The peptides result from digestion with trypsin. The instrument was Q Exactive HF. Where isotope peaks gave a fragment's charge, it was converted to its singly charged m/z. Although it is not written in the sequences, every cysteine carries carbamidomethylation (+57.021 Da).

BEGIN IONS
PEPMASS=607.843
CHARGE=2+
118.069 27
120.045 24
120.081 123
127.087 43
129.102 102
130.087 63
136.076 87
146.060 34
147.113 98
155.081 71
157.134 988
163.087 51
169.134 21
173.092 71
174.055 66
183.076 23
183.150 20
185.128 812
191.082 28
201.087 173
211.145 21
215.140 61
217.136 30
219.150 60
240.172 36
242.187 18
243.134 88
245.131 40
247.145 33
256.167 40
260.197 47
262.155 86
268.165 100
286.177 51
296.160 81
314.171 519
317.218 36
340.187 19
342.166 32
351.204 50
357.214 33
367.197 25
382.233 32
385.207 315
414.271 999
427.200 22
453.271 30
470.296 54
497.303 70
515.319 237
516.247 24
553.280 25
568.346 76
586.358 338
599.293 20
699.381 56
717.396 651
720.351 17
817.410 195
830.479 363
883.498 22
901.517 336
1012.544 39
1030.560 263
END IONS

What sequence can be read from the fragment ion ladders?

The precursor sits at m/z 607.843 with charge 2+, so the neutral mass is 1213.671 Da.

Here is the y series, read from the C-terminus and starting from water plus a proton (19.018):
y1 147.113: +128.095 = K
y2 260.197: +113.084 = L/I
y3 317.218: +57.021 = G
y4 414.271: +97.053 = P
y5 515.319: +101.048 = T
y6 586.358: +71.039 = A
y7 717.396: +131.038 = M
y8 830.479: +113.083 = L/I
y9 901.517: +71.038 = A
y10 1030.560: +129.043 = E
Difference between MH+ and the last y ion: 184.12 = perhaps A + L/I (order unknown)

Reading from the N-terminal end, the b series starts at a proton (1.007):
b2 185.128: +184.121 = perhaps A + L/I (order unknown)
b3 314.171: +129.043 = E
b4 385.207: +71.036 = A

These steps get as far as <184.121>EALMATPGLK, leaving the gaps open. Each L may be isoleucine.

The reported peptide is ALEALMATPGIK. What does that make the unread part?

184.121: AL, 184.121 by calculation
The peptide's calculated mass is 1213.674 Da.

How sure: 0.99
Labelled peaks: [(127.09, "int(PG-28)"), (129.10, "y1-18"), (130.09, "y1-17"), (147.11, "y1"), (155.08, "int(PG)"), (157.13, "a2"), (173.09, "int(AT)"), (183.08, "int(EA-18)"), (185.13, "b2"), (201.09, "int(EA)"), (215.14, "int(LE-28)"), (217.14, "int(LM-28)"), (242.19, "y2-18"), (243.13, "int(LE)"), (245.13, "int(LM)"), (260.20, "y2"), (268.17, "int(PGI)"), (286.18, "a3"), (296.16, "b3-18"), (314.17, "b3"), (317.22, "y3"), (357.21, "a4"), (367.20, "b4-18"), (385.21, "b4"), (414.27, "y4"), (497.30, "y5-18"), (515.32, "y5"), (568.35, "y6-18"), (586.36, "y6"), (699.38, "y7-18"), (717.40, "y7"), (830.48, "y8"), (901.52, "y9"), (1012.54, "y10-18"), (1030.56, "y10")]